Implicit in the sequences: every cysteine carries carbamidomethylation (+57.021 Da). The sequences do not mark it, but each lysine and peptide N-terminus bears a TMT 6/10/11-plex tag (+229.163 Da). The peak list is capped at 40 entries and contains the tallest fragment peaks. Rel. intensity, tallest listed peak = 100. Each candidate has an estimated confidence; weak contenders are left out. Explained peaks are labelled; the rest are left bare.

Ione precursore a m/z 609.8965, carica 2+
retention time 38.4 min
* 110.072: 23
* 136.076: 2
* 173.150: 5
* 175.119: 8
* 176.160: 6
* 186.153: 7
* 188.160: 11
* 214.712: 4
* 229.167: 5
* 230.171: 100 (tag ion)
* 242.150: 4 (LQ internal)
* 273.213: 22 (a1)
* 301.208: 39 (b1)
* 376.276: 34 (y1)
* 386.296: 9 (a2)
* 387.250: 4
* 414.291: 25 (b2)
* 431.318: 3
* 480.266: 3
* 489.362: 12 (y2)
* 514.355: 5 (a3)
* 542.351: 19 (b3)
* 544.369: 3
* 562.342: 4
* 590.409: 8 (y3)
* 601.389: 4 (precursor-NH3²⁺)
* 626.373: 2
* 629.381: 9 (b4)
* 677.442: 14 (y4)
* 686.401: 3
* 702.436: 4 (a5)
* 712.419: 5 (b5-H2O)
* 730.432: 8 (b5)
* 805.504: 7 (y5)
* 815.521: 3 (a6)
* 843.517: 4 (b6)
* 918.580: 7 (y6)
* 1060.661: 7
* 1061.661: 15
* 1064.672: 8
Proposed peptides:
1) ALQSTLK (almost certain)
PTMs: only the fixed ones
Chemical formula: C49[13C]8H101N11[15N]2O15
Monoisotopic mass: 1217.7749 Da
Bonds covered: 6 of 6
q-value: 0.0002
Taxon: Mus musculus
Order not fixed by the main ion series: none

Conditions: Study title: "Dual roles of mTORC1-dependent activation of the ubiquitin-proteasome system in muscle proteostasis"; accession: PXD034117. Species sampled: Mus musculus. Recorded for this sample: material: skeletal muscle. Protease for the digest: trypsin. Recorded on Q Exactive HF.